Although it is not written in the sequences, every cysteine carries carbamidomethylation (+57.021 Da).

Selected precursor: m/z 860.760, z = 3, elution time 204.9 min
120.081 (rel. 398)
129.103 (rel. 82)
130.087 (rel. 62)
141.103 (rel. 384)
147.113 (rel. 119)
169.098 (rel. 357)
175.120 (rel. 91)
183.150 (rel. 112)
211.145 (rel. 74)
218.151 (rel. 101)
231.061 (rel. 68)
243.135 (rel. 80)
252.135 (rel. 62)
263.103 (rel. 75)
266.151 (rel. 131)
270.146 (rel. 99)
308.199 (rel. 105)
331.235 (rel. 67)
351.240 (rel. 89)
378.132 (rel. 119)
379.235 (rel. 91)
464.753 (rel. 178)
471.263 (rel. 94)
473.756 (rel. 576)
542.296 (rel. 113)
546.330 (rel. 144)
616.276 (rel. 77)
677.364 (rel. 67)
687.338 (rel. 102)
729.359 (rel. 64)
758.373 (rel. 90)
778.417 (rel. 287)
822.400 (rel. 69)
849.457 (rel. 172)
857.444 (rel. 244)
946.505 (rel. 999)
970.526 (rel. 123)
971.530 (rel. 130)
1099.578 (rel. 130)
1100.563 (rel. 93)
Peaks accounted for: 120.081: imm. F, 129.103: y1-H2O+, 130.087: y1-NH3+, 141.103: a2+, 147.113: y1+, 169.098: b2+, 183.150: int. PI-CO, 211.145: int. PI, 218.151: y2+, 231.061: int. DD, 243.135: int. LE, 252.135: int. TPA-H2O, 263.103: int. FD, 266.151: b3+, 270.146: int. TPA, 308.199: int. PPI, 331.235: y3+, 351.240: a4+, 378.132: int. FDD, 379.235: b4+, 464.753: y9-H2O++, 471.263: int. PPIY, 473.756: y9++, 542.296: b5+, 546.330: y5+, 616.276: int. PATMSQ, 677.364: y6+, 687.338: int. PPIYTD, 758.373: b7+, 778.417: y7+, 849.457: y8+, 857.444: b8+, 946.505: y9+, 970.526: b9+, 971.530: b9+ 13C, 1099.578: b10+
Suggested sequence: APPIYTDVLEFDDGTPATMSQIAK (99%)
Modifications: none
Molecular formula: C115H178N26O39S
Calculated monoisotopic mass: 2579.2465 Da
Matched intensity: 95%
Source protein: Cytochrome c1, heme protein, mitochondrial (CYC1, P08574)
Location: 245-268

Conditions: Sample origin: Homo sapiens. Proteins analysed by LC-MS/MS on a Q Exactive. Recorded for this sample: method: Q Exactive, LC-MS/MS. Precursor fragmentation: HCD.